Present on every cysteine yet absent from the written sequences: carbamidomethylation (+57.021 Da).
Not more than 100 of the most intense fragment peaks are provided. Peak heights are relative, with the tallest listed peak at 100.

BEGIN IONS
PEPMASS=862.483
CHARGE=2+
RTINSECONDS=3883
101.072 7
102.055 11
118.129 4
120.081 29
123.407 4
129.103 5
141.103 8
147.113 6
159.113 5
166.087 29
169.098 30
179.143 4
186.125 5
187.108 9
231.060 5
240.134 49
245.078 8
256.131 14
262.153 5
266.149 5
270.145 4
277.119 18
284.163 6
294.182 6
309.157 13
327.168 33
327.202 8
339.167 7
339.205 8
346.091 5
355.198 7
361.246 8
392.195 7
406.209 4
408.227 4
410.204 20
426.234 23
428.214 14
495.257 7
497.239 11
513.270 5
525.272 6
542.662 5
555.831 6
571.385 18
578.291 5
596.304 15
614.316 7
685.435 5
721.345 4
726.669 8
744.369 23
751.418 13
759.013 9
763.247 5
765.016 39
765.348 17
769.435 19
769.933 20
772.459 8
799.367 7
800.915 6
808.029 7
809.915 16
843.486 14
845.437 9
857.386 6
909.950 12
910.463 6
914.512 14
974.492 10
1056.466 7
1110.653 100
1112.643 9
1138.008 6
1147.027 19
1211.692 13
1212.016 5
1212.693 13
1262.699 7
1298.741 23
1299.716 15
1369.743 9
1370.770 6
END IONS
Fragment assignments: {"y1": 147.113, "y3": 361.246, "y5": 571.385, "y6": 685.435, "y7": 772.459, "y8": 843.486, "y11": 1110.653, "y11(2+)": 555.831, "y12": 1211.692, "y13": 1298.741, "y16(2+)": 769.435, "b2": 187.108, "b3": 284.163, "b4": 355.198, "b5": 426.234, "b6": 513.270, "b7": 614.316, "y1-H2O": 129.103, "b2-H2O": 169.098, "b3-H2O": 266.149, "b5-H2O": 408.227, "b6-H2O": 495.257, "b7-H2O": 596.304, "a2": 159.113, "a4": 327.202, "int(PAA)": 240.134, "int(SPA)": 256.131, "int(SPAA)": 327.168, "int(PVAA)": 339.205, "int(PAAST)": 428.214, "int(PAASTP)": 525.272, "y16(2+) iso1": 769.933, "y12 iso1": 1212.693}
Candidate: VSPAASTPVAASNPITIK (very high, 99%)
Chemical formula: C76H130N20O25; Monoisotopic mass: 1722.9516 Da; Bonds covered: 12 of 17; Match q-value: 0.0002; Source protein: Uncharacterized protein (AXG93_3102s1490, A0A176WA79); Position in protein: 50-67; Neutral mass: 1722.951 Da; Order taken from the database: V1-S2, P8-A10, P14-I15, T16-I17

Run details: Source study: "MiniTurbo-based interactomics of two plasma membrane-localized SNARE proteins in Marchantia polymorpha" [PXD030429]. The sample was prepared from Marchantia polymorpha. Proteolytic enzyme: trypsin. Setup: Q Exactive, HCD.